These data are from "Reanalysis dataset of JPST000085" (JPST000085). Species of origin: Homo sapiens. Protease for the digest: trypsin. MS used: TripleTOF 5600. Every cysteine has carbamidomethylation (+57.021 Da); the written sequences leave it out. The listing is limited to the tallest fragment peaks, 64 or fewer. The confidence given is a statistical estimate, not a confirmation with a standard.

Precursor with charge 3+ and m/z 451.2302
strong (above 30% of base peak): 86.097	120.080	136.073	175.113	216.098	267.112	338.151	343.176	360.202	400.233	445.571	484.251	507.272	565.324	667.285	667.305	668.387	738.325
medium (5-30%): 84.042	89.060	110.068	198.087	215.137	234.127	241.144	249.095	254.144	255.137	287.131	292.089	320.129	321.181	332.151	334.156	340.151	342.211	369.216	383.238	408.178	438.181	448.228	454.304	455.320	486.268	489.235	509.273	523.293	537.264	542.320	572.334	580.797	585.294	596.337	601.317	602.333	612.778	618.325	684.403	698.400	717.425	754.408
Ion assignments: {"y3": 360.202, "y4": 507.272, "y4²⁺": 254.144, "y5": 667.305, "y5²⁺": 334.156, "b2": 216.098, "y3-NH3": 343.176, "b2-H2O": 198.087, "b5-NH3": 484.251, "b6-H2O": 596.337, "immonium L/I": 86.097, "immonium F": 120.080}
Suggested sequence: NTALTLACFQGR (0.99)
PTMs: only the fixed ones
Calculated mass: 1350.6714 Da
Precursor mass error: -2.0 ppm
Share of listed intensity explained: 29%
Cleavages seen: 4 of 11
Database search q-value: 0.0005
Observed mass: 1350.669 Da
Stretches of unproven order: N1-T2, A3-A7, Q10-R12